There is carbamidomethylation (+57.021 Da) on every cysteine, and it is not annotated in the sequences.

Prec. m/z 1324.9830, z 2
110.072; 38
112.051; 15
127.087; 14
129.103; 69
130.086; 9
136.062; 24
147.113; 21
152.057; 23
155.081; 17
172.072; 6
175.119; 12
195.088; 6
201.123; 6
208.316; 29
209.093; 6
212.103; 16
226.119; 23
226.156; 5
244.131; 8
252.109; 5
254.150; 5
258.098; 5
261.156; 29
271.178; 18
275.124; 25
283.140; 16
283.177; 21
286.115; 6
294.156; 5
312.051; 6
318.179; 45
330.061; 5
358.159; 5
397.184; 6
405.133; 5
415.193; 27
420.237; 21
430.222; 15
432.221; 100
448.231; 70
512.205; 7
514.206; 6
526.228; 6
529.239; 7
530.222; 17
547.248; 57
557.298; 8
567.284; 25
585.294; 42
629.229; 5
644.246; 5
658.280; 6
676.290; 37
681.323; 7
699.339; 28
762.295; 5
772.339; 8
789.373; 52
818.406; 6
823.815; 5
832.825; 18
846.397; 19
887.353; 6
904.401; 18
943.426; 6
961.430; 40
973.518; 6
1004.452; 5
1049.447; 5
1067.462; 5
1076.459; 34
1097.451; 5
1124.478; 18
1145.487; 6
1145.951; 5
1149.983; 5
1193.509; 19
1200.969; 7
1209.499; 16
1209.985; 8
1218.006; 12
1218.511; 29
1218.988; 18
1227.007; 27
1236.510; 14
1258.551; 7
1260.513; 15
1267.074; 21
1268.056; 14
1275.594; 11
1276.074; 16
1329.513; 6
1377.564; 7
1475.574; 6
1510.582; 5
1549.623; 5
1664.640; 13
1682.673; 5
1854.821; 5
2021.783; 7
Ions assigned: 110.072 imm. H, 127.087 a2, 129.103 y1-H2O, 130.086 y1-NH3, 147.113 y1, 155.081 b2, 172.072 internal NG, 212.103 b3, 244.131 y2-NH3, 252.109 internal HN, 254.150 internal PGV, 261.156 y2, 275.124 internal HH, 286.115 internal NGN, 294.156 internal GVH, 318.179 y3, 358.159 internal DLE, 415.193 y4-NH3, 420.237 a5, 430.222 b5-H2O, 432.221 y4, 448.231 b5, 514.206 internal HNFD, 529.239 y5-H2O, 530.222 y5-NH3, 547.248 y5, 557.298 a6, 567.284 b6-H2O, 585.294 b6, 658.280 y6-H2O, 676.290 y6, 681.323 b7-H2O, 699.339 b7, 772.339 y7-NH3, 789.373 y7, 818.406 a8, 846.397 b8, 904.401 y8, 943.426 b9-H2O, 961.430 b9, 1049.447 y9-H2O, 1067.462 y9, 1076.459 b10, 1124.478 y10, 1145.487 b11-H3PO4, 1193.509 y11-H3PO4, 1260.513 b12-H3PO4
Sequence: GPGVHHNFDDS[+79.9663]DS[+79.9663]GYDLEDNGNK (prob. 99%)
PTMs: phosphorylation on S11 and phosphorylation on S13 | Elemental formula: C103H147N31O48P2 | Calculated mass: 2647.9490 Da | Backbone bonds with an ion: 18 of 22 | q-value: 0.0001 | Protein: Protein phosphatase 2C homolog 2 (NCU04600, V5INS2) | Residues: 329-351 | Residues whose order the peaks leave open: G1-P2, V4-H5, S11-S13

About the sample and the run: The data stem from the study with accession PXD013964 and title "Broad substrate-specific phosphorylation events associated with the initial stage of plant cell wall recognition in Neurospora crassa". The sample material stems from Neurospora crassa. The enzyme used for digestion was trypsin. Mass spectrometer: Q Exactive.